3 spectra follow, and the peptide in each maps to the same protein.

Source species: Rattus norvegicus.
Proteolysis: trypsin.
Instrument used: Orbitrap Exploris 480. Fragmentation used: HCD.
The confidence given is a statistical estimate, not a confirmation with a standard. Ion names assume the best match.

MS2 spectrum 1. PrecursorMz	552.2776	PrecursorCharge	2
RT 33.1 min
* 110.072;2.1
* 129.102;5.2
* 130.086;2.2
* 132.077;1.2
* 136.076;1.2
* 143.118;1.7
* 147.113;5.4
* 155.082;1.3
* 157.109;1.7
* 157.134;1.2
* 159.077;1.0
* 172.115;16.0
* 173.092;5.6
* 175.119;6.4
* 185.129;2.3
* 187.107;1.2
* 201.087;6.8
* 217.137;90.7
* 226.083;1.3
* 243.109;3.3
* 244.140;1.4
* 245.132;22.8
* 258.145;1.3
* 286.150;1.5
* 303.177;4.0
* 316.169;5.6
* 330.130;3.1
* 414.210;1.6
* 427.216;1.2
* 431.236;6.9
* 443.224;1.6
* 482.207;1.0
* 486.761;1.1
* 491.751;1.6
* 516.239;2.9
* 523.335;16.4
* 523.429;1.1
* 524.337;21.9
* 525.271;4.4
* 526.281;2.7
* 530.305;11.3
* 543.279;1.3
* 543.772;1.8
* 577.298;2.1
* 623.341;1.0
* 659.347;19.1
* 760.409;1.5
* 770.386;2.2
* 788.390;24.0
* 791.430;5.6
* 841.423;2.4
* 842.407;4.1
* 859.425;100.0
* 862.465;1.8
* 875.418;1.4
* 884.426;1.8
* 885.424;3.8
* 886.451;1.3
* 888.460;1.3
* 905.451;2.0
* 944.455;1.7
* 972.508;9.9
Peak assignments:
y7: 859.43
a2: 217.14
y6: 788.39
b2: 245.13
y5: 659.35
y4: 530.31
y8: 972.51
y3: 431.24
int AE: 201.09
y1: 175.12
int AE-28: 173.09
b3: 316.17
y7-17: 842.41
y2: 303.18
int AEE: 330.13
y7-18: 841.42
int IA: 185.13
y6-18: 770.39
y1-18: 157.11
y3-17: 414.21
y2-17: 286.15
p-18(2+): 543.28
int IA-28: 157.13
y8(2+): 486.76
Ranked matches:
  MIAEEVQQR - firm

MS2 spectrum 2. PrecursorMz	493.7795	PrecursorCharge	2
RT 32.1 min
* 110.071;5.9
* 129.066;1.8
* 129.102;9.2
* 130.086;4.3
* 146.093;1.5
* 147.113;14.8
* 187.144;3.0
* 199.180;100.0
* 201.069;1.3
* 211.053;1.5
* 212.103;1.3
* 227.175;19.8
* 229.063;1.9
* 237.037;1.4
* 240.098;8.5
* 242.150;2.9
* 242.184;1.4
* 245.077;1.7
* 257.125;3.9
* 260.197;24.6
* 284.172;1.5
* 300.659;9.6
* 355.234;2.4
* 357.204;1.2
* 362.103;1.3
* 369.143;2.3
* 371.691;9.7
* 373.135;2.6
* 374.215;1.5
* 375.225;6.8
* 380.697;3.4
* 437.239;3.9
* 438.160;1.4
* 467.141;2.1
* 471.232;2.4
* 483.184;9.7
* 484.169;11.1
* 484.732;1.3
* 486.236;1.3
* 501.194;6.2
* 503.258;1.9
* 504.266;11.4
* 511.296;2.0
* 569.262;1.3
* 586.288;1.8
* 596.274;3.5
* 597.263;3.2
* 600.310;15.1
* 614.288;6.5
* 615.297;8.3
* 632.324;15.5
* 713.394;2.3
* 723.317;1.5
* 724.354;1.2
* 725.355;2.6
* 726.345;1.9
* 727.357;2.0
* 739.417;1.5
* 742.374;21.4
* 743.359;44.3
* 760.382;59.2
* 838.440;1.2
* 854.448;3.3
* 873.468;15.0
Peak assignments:
a2: 199.18
y6: 760.38
y6-17: 743.36
y2: 260.20
y6-18: 742.37
b2: 227.18
y5: 632.32
y7: 873.47
y1: 147.11
y4: 504.27
y6-18(2+): 371.69
y1-18: 129.10
y5-17: 615.30
y3: 375.23
int QQED: 501.19
y1-17: 130.09
int QQ: 257.13
y7(2+): 437.24
y6(2+): 380.70
int IQ: 242.15
int QED: 373.14
b3: 355.23
b6: 727.36
int ED: 245.08
Ranked matches:
  LIQQEDIK - firm

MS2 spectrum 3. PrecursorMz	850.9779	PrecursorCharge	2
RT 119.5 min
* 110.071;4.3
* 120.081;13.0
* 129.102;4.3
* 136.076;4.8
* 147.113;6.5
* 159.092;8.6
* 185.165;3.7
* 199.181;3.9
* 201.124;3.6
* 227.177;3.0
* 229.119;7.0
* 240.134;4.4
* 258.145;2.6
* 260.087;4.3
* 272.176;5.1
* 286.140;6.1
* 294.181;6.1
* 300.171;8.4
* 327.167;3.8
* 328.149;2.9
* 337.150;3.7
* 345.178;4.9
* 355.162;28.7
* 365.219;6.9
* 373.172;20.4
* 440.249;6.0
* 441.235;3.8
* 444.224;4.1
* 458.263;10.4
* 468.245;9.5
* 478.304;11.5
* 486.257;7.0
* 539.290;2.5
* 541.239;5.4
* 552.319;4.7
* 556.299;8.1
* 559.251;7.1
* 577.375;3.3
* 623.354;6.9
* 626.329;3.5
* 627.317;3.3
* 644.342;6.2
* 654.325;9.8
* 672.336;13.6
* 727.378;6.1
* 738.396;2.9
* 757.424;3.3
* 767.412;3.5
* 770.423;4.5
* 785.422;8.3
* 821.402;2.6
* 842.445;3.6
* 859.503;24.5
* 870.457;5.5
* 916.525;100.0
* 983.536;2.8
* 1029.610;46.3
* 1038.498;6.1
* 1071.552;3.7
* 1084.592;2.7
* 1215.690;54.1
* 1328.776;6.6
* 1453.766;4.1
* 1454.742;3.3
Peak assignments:
y9: 916.53
y11: 1215.69
y10: 1029.61
b4-18: 355.16
y8: 859.50
b4: 373.17
b6: 672.34
imm. F: 120.08
y4: 478.30
a5: 458.26
b6-18: 654.33
b5-18: 468.25
imm. W: 159.09
int IW: 300.17
b7: 785.42
b2: 229.12
b5: 486.26
y3: 365.22
y12: 1328.78
y1: 147.11
a6: 644.34
y2: 294.18
b3: 286.14
int IW-28: 272.18
a4: 345.18
y1-18: 129.10
int DGS: 260.09
int GSIW: 444.22
b8: 842.45
a2: 201.12
b7-18: 767.41
y5: 577.38
a7: 757.42
a3: 258.15
Ranked matches:
  LDGSIWLGPNAVLAFK - firm

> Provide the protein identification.
L-2-hydroxyglutarate dehydrogenase, mitochondrial (L2hgdh, D3ZVS2).

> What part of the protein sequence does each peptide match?
LIQQEDIK (166-173), LDGSIWLGPNAVLAFK (319-334), MIAEEVQQR (460-468).

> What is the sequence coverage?
The sequence coverage is 33 of 471 residues, equal to 7%.